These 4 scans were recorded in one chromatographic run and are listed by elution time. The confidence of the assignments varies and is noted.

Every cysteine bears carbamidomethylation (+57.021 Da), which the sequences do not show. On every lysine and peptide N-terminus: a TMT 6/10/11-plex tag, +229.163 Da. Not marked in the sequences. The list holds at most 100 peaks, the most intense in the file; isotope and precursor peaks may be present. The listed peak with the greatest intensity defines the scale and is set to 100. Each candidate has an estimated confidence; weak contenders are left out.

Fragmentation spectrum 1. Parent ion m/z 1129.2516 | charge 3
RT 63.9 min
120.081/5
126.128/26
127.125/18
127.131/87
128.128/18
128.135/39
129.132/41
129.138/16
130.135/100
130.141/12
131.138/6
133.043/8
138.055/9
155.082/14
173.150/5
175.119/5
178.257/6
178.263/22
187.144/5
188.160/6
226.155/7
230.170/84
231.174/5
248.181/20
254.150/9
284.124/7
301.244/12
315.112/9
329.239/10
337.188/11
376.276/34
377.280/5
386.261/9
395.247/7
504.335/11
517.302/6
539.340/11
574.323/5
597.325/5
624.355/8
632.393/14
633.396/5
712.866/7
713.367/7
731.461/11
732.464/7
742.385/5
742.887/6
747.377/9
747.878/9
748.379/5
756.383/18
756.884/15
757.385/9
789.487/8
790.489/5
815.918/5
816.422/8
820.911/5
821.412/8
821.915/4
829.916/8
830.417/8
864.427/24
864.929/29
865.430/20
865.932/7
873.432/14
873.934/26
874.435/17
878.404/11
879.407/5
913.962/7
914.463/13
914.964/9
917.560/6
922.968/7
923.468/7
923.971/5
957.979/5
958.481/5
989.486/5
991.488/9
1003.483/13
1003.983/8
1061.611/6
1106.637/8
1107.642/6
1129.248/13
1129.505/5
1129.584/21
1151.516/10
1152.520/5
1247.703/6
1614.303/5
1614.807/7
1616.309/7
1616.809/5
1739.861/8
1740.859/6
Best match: VGMGCGSICITQEVLACGRPQATAVYK at M+1 (almost certain)
Calculated mass: 3383.7228 Da
Backbone bonds with an ion: 10 of 26
Assigned peaks: 126.128 is tag reporter; 127.125 is tag reporter; 127.131 is tag reporter; 128.128 is tag reporter; 128.135 is tag reporter; 129.132 is tag reporter; 129.138 is tag reporter; 130.135 is tag reporter; 130.141 is tag reporter; 131.138 is tag reporter; 133.043 is imm C(cam); 230.170 is cleaved tag; 231.174 is cleaved tag iso1; 301.244 is a1; 329.239 is b1; 376.276 is y1; 377.280 is y1 iso1; 386.261 is b2; 517.302 is b3; 539.340 is y2; 574.323 is b4; 878.404 is b7; 879.407 is b7 iso1; 991.488 is b8; 1106.637 is y8; 1107.642 is y8 iso1; 1151.516 is b9; 1152.520 is b9 iso1

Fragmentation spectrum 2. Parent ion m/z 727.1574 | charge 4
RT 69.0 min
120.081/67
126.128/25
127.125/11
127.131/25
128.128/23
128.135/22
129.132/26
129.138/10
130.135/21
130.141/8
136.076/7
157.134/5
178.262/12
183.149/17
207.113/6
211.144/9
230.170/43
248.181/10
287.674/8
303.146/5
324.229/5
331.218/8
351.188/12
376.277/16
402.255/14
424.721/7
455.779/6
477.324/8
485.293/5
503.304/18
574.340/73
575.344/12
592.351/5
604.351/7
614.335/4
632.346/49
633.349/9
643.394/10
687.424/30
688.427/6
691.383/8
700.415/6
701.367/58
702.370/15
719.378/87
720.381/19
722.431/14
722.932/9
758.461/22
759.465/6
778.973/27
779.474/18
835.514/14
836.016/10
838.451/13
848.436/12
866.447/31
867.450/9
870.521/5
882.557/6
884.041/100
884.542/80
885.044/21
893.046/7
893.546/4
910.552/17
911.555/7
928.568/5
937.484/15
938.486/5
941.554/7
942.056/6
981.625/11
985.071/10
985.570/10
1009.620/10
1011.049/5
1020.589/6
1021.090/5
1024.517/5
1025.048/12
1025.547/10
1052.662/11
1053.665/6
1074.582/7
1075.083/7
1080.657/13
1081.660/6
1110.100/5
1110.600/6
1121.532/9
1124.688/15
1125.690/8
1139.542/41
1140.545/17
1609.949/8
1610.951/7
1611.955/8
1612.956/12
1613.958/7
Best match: TATESFASDPILYRPVAVALD(-h2o)TK (more likely than not) / TATESFASDPILYRPVAVALDT(-h2o)K (less likely)
The doubt is over which residue is modified.
Assigned peaks, taking the likeliest candidate: 120.081 is imm F; 126.128 is tag reporter; 127.125 is tag reporter; 127.131 is tag reporter; 128.128 is tag reporter; 128.135 is tag reporter; 129.132 is tag reporter; 129.138 is tag reporter; 130.135 is tag reporter; 130.141 is tag reporter; 136.076 is imm Y; 183.149 is int(PI-CO); 211.144 is int(PI); 230.170 is cleaved tag; 287.674 is y3++; 324.229 is int(PIL); 331.218 is b1; 376.277 is y1; 402.255 is b2; 455.779 is y7-H2O++; 477.324 is y2; 485.293 is b3-H2O; 503.304 is b3; 574.340 is y3; 575.344 is y3 iso1; 604.351 is a4; 614.335 is b4-H2O; 632.346 is b4; 633.349 is b4 iso1; 643.394 is int(PILYR); 687.424 is y4; 688.427 is y4 iso1; 691.383 is a5; 701.367 is b5-H2O; 702.370 is b5-H2O iso1; 719.378 is b5; 720.381 is b5 iso1; 722.431 is y11++; 722.932 is y11++ iso1; 758.461 is y5; 759.465 is y5 iso1; 778.973 is y12++; 779.474 is y12++ iso1; 835.514 is y13++; 836.016 is y13++ iso1; 838.451 is a6; 848.436 is b6-H2O; 866.447 is b6; 867.450 is b6 iso1; 884.041 is y14++; 884.542 is y14++ iso1; 885.044 is y14++ iso2; 910.552 is y7-H2O; 911.555 is y7-H2O iso1; 928.568 is y7; 937.484 is b7; 938.486 is b7 iso1; 941.554 is y15++; 942.056 is y15++ iso1; 985.071 is y16++; 985.570 is y16++ iso1; 1009.620 is y8-H2O; 1020.589 is y17++; 1021.090 is y17++ iso1; 1024.517 is b8; 1025.048 is b17++; 1025.547 is b17++ iso1; 1074.582 is b18++; 1075.083 is b18++ iso1; 1110.100 is b19++; 1110.600 is b19++ iso1; 1121.532 is b9-H2O; 1124.688 is y9; 1125.690 is y9 iso1; 1139.542 is b9; 1140.545 is b9 iso1

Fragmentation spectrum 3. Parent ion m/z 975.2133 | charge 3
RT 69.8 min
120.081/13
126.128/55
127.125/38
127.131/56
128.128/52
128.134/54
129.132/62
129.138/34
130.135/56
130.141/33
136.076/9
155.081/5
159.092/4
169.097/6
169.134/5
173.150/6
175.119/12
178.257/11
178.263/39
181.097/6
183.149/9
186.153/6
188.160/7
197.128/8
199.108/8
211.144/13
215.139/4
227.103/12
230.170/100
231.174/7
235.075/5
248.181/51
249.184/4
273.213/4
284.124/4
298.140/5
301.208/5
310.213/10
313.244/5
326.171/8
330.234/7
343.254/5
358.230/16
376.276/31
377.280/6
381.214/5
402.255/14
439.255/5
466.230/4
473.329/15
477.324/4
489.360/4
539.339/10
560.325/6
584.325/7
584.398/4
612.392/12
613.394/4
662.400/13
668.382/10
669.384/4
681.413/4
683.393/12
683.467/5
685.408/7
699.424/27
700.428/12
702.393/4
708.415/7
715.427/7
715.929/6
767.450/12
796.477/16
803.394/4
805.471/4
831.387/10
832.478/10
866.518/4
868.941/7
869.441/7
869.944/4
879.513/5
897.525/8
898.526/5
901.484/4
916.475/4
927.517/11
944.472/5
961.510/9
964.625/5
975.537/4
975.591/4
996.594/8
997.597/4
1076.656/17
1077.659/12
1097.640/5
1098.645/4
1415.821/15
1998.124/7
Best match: ATPLSPTVTLSM(ox)STDVPLVVEYK at M+1 (almost certain)
Calculated mass: 2921.6077 Da
Backbone bonds with an ion: 14 of 22
Assigned peaks: 126.128 is tag reporter; 127.125 is tag reporter; 127.131 is tag reporter; 128.128 is tag reporter; 128.134 is tag reporter; 129.132 is tag reporter; 129.138 is tag reporter; 130.135 is tag reporter; 130.141 is tag reporter; 136.076 is imm Y; 230.170 is cleaved tag; 231.174 is cleaved tag iso1; 273.213 is a1; 301.208 is b1; 310.213 is int(VPL); 376.276 is y1; 377.280 is y1 iso1; 402.255 is b2; 539.339 is y2; 584.398 is a4; 612.392 is b4; 613.394 is b4 iso1; 668.382 is y3; 669.384 is y3 iso1; 681.413 is b5-H2O; 699.424 is b5; 700.428 is b5 iso1; 767.450 is y4; 796.477 is b6; 866.518 is y5; 879.513 is b7-H2O; 897.525 is b7; 898.526 is b7 iso1; 996.594 is b8; 997.597 is b8 iso1; 1076.656 is y7; 1077.659 is y7 iso1; 1097.640 is b9; 1098.645 is b9 iso1

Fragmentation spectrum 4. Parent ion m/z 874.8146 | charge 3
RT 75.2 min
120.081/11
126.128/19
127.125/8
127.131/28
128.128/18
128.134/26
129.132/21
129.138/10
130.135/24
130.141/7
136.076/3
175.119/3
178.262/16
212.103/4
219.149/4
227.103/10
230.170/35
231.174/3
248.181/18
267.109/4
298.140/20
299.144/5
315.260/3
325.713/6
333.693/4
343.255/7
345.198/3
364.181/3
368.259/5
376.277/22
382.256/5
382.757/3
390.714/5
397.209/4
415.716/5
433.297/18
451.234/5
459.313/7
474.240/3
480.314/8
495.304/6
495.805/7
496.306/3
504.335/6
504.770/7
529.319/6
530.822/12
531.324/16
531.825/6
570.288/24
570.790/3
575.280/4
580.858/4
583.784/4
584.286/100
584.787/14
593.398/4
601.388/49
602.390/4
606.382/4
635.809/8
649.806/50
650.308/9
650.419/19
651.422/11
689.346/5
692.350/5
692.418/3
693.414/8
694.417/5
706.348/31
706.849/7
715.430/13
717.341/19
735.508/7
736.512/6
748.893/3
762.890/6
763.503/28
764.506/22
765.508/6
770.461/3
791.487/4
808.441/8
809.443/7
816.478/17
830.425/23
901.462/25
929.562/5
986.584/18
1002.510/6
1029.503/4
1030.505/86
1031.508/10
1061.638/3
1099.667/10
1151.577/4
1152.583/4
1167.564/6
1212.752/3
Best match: IHLGIPEAVFVEDVDSFM(ox)K at M+2 (more likely than not)
Assigned peaks: 120.081 is imm F; 126.128 is tag reporter; 127.125 is tag reporter; 127.131 is tag reporter; 128.128 is tag reporter; 128.134 is tag reporter; 129.132 is tag reporter; 129.138 is tag reporter; 130.135 is tag reporter; 130.141 is tag reporter; 230.170 is cleaved tag; 231.174 is cleaved tag iso1; 315.260 is a1; 325.713 is b4++; 343.255 is b1; 376.277 is y1; 382.256 is b5++; 382.757 is b5++ iso1; 459.313 is y2-CH4SO; 480.314 is b2; 495.304 is b7++; 495.805 is b7++ iso1; 496.306 is b7++ iso2; 530.822 is b8++; 531.324 is b8++ iso1; 531.825 is b8++ iso2; 593.398 is b3; 606.382 is y3-CH4SO; 650.419 is b4; 651.422 is b4 iso1; 693.414 is y4-CH4SO; 694.417 is y4-CH4SO iso1; 735.508 is a5; 736.512 is a5 iso1; 763.503 is b5; 764.506 is b5 iso1; 765.508 is b5 iso2; 808.441 is y5-CH4SO; 809.443 is y5-CH4SO iso1; 1151.577 is y8-CH4SO; 1152.583 is y8-CH4SO iso1

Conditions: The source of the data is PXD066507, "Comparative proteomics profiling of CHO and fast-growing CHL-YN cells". The specimen is from Cricetulus griseus. Sample conditions: tmt channels: CHO-K1-IgG cells, CHL-YN-IgG cells, lung tissue (triplicates); fraction: 12. The peptides come from proteins digested with trypsin. Fragment spectra were generated by HCD and measured on Orbitrap Fusion Lumos.